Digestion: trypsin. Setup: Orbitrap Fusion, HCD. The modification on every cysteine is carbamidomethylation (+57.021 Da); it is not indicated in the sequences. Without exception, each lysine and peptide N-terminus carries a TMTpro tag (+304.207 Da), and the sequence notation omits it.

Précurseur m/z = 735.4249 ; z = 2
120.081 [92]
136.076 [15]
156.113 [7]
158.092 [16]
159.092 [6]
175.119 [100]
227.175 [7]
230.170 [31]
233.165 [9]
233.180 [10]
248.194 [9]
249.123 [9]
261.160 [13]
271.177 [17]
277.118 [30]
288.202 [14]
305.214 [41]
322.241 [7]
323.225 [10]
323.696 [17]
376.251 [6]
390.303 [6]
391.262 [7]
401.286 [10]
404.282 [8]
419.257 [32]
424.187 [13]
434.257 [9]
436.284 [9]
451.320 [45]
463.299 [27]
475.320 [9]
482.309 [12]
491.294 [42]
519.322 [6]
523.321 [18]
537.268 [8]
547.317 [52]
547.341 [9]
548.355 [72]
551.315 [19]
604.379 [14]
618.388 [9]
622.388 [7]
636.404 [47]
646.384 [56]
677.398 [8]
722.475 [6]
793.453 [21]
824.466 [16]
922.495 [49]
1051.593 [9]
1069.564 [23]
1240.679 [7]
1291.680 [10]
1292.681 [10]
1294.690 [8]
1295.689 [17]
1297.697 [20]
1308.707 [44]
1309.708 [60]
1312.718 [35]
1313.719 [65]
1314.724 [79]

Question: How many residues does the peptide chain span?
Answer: Length: 9 residues.

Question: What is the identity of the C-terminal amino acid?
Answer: Arginine, R.

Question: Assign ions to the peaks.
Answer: 175.119 y1; 288.202 y2; 401.286 y3; 548.355 y4; 677.398 y5; 824.466 y6; 1051.593 y8; 419.257 b1; 547.317 b2; 646.384 b3; 793.453 b4; 922.495 b5; 1069.564 b6; 158.092 y1-NH3; 271.177 y2-NH3; 391.262 a1; 519.322 a2; 618.388 a3; 227.175 int. LI; 233.165 int. FL-CO; 249.123 int. FE-CO; 261.160 int. FL; 277.118 int. FE; 424.187 int. FEF; 537.268 int. FEFL; 120.081 immonium F; 305.214 tag ion

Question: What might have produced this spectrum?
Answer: NQVFEFLIR
ID confidence: 0.99
Next best: none found